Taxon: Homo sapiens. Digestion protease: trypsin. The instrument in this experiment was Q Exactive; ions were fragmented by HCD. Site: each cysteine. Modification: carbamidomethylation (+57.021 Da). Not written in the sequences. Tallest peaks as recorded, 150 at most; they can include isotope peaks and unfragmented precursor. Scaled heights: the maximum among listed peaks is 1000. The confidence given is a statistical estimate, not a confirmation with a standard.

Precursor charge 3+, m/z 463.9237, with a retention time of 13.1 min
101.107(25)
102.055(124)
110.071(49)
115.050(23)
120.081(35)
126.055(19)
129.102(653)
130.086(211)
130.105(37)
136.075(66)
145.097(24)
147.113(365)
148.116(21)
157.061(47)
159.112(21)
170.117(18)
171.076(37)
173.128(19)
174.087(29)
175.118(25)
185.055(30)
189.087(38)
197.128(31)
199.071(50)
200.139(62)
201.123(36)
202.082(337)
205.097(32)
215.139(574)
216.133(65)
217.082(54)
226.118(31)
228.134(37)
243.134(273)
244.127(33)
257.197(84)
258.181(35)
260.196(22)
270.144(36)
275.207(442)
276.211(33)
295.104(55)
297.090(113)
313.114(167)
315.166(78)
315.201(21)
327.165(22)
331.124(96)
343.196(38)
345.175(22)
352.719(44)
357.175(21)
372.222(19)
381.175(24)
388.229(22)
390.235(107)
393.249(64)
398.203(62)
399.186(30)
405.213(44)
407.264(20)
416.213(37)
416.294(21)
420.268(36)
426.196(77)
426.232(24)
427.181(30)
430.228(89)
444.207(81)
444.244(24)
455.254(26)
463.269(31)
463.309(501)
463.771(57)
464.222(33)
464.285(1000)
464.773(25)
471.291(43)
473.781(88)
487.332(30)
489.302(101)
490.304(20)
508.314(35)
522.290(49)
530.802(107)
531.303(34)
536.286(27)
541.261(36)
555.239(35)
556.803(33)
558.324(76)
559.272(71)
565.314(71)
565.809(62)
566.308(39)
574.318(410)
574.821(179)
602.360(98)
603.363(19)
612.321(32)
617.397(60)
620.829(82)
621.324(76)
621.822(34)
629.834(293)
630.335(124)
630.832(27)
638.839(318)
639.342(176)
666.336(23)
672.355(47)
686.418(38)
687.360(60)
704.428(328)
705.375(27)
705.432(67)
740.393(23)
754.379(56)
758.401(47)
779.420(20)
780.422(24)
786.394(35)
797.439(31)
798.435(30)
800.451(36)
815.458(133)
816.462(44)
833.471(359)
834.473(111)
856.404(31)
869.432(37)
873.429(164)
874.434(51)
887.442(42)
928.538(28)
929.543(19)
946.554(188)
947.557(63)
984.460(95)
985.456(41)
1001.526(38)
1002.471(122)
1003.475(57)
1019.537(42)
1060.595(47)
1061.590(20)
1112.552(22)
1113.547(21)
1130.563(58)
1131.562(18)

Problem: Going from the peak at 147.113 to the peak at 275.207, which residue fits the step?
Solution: A difference of 128.094 is observed; it matches lysine (K), residue mass 128.095.

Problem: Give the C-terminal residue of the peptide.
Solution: Residue: lysine (K).

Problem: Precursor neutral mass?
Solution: First m/z − 1.00728, then × 3: 1388.749 Da.

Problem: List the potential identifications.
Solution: IESNLESKVDKK (99%)

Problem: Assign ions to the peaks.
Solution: 147.113 (y1); 275.207 (y2); 390.235 (y3); 489.302 (y4); 617.397 (y5); 704.428 (y6); 352.719 (y6^2); 833.471 (y7); 946.554 (y8); 473.781 (y8^2); 1060.595 (y9); 530.802 (y9^2); 574.318 (y10^2); 638.839 (y11^2); 426.232 (y11^3); 243.134 (b2); 444.207 (b4); 129.102 (y1-18); 130.086 (y1-17); 257.197 (y2-18); 258.181 (y2-17); 372.222 (y3-18); 471.291 (y4-18); 686.418 (y6-18); 815.458 (y7-18); 928.538 (y8-18); 522.290 (y9-17^2); 565.314 (y10-18^2); 629.834 (y11-18^2); 426.196 (b4-18); 427.181 (b4-17); 215.139 (a2); 416.213 (a4); 174.087 (int(SN-28)); 189.087 (int(ES-28)); 199.071 (int(ES-18)); 200.139 (int(NL-28)); 202.082 (int(SN)); 216.133 (int(SK)); 217.082 (int(ES)); 228.134 (int(NL)); 244.127 (int(DK)); 313.114 (int(ESN-18)); 315.166 (int(SNL)); 315.201 (int(SKV)); 327.165 (int(ESK-18)); 331.124 (int(ESN)); 343.196 (int(KVD)); 345.175 (int(ESK)); 357.175 (int(NLE)); 430.228 (int(SKVD)); 444.244 (int(ESKV)); 101.107 (K immonium); 102.055 (E immonium); 130.105 (y1-18 M+1); 148.116 (y1 M+1); 276.211 (y2 M+1); 490.304 (y4 M+1); 531.303 (y9^2 M+1); 574.821 (y10^2 M+1); 630.335 (y11-18^2 M+1); 630.832 (y11-18^2 M+2); 639.342 (y11^2 M+1); 705.432 (y6 M+1); 816.462 (y7-18 M+1); 834.473 (y7 M+1); 929.543 (y8-18 M+1); 947.557 (y8 M+1); 1061.590 (y9 M+1)